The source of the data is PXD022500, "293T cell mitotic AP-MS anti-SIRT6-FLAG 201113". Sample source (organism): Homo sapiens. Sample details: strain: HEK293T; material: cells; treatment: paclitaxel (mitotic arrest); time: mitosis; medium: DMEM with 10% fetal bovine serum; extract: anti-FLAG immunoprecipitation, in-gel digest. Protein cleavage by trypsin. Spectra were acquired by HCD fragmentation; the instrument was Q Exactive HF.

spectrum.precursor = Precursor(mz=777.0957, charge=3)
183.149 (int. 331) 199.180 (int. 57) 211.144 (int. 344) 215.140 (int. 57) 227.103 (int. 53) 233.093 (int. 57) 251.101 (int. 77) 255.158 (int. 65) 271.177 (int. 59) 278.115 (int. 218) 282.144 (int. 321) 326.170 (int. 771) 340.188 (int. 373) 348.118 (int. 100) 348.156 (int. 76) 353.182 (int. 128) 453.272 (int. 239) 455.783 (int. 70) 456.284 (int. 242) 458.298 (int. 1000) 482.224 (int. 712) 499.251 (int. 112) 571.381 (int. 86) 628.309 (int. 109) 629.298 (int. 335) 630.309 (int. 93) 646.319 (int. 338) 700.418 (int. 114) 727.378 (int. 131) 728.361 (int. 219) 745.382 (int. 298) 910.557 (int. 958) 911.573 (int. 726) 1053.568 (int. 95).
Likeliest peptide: unknown